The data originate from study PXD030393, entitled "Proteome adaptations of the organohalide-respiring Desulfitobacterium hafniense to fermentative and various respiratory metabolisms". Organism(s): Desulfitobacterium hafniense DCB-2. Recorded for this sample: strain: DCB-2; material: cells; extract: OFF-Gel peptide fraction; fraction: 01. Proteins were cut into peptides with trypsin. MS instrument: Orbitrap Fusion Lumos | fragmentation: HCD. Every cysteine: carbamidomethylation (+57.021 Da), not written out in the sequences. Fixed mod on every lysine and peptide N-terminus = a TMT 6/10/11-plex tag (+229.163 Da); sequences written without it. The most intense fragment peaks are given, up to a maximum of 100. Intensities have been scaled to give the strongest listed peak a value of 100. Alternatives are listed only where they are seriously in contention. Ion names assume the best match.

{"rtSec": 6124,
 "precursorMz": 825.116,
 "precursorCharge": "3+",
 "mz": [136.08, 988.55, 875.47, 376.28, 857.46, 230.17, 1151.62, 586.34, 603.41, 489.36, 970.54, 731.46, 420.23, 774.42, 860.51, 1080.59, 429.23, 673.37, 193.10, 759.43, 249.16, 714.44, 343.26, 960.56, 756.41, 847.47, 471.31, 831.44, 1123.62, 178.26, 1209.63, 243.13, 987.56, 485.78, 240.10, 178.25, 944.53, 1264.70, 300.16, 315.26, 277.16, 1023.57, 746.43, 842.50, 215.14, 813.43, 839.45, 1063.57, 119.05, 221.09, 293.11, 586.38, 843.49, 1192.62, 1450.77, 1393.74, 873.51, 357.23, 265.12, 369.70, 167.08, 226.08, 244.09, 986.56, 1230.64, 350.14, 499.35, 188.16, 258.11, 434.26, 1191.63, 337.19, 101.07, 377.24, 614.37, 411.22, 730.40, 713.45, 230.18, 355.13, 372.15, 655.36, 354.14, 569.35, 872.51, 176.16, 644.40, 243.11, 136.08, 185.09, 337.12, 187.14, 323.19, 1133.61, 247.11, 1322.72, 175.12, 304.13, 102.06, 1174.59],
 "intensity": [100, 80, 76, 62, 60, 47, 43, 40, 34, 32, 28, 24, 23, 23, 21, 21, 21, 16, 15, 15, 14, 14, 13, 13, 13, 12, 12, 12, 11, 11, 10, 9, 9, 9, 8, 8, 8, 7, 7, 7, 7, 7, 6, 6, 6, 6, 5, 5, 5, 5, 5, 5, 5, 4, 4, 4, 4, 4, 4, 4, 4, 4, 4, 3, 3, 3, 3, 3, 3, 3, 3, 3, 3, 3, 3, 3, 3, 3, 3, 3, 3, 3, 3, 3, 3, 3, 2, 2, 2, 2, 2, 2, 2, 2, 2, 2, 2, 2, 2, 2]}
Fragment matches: 376.28 (y_1); 489.36 (y_2); 603.41 (y_3); 731.46 (y_4); 860.51 (y_5); 1023.57 (y_6); 1080.59 (y_7); 1209.63 (y_8); 1322.72 (y_9); 343.26 (b_1); 471.31 (b_2); 586.34 (b_3); 673.37 (b_4); 774.42 (b_5); 875.47 (b_6); 988.55 (b_7); 1151.62 (b_8); 1264.70 (b_9); 1393.74 (b_10); 1450.77 (b_11); 586.38 (y_3-NH3); 713.45 (y_4-H2O); 714.44 (y_4-NH3); 842.50 (y_5-H2O); 843.49 (y_5-NH3); 1063.57 (y_7-NH3); 1191.63 (y_8-H2O); 655.36 (b_4-H2O); 756.41 (b_5-H2O); 857.46 (b_6-H2O); 970.54 (b_7-H2O); 1133.61 (b_8-H2O); 315.26 (a_1); 746.43 (a_5); 847.47 (a_6); 960.56 (a_7); 1123.62 (a_8); 187.14 (internal-TL-CO); 193.10 (internal-GY-CO); 215.14 (internal-TL); 221.09 (internal-GY); 240.10 (internal-EQ-H2O); 243.11 (internal-QN); 243.13 (internal-LE); 244.09 (internal-QD); 249.16 (internal-LY-CO); 258.11 (internal-EQ); 265.12 (internal-YE-CO); 277.16 (internal-LY); 293.11 (internal-YE); 300.16 (internal-LEG); 350.14 (internal-EGY); 354.14 (internal-EQN-H2O); 372.15 (internal-EQN); 101.07 (immonium Q); 102.06 (immonium E); 136.08 (immonium Y); 230.17 (cleaved tag)
Top candidate: IQDSTTLYLEGYEQNLK, probability 99%
Modified residues: only the fixed ones | Calculated mass: 2472.3154 Da | Explained intensity: 82% | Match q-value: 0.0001 | From protein: Methyl-accepting chemotaxis sensory transducer with Cache sensor (Dhaf_1328, B8G266) | Organism: Desulfitobacterium hafniense | Neutral mass: 2472.326 Da | Order not shown by the fragments: none